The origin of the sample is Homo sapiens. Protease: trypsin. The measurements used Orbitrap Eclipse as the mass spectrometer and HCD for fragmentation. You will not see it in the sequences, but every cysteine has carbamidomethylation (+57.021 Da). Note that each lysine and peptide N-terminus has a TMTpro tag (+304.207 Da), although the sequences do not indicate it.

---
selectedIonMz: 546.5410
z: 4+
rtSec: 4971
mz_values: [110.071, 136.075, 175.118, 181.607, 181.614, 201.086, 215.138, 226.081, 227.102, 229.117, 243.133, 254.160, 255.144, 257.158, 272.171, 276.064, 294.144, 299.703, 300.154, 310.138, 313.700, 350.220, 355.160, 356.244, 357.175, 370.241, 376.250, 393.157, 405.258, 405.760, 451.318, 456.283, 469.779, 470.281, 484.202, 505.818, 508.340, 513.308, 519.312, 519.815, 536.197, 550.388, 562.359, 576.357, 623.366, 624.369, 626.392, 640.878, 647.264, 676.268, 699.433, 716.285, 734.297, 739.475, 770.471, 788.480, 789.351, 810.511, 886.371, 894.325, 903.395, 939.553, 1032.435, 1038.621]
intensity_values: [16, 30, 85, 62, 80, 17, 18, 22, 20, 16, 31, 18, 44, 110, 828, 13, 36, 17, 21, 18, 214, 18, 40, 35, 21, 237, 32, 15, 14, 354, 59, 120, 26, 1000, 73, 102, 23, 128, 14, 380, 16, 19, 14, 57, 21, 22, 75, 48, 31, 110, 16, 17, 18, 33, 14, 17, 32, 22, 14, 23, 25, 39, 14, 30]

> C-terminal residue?
Arginine, R.

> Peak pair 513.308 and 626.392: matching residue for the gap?
Here the gap is 113.084, a match for leucine or isoleucine (L/I) with its residue mass of 113.084.

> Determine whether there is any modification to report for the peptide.
No, there is none to report.

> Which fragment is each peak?
175.12 y(1) +R, 272.17 y(2) +P, 676.27 y(5) +ECD, 789.35 y(6) +L, 903.40 y(7) +N, 1032.44 y(8) +E, 376.25 b(1) +A, 513.31 b(2) +H, 257.16 b(2)++, 626.39 b(3) +L, 313.70 b(3)++, 739.48 b(4) +L, 370.24 b(4)++, 810.51 b(5) +A, 405.76 b(5)++, 939.55 b(6) +E, 470.28 b(6)++, 1038.62 b(7) +V, 519.82 b(7)++, 576.36 b(8)++ +I, 640.88 b(9)++ +E, 254.16 y(2)-H2O, 255.14 y(2)-NH3, 886.37 y(7)-NH3, 201.09 int(AE), 215.14 int(IE-CO), 229.12 int(EV), 243.13 int(IE), 276.06 int(CD), 300.15 int(AEV), 357.18 int(IEN), 110.07 Imm-H

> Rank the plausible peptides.
AHLLAEVIENLECDPR - very high

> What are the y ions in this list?
y1, y2, y5, y6, y7 and y8.

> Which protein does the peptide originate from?
m7GpppX diphosphatase (DCPS, Q96C86), residues 295 to 310.

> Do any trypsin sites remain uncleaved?
Zero missed sites.

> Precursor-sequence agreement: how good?
theoretical_mz=546.5417; error=-1.3 ppm.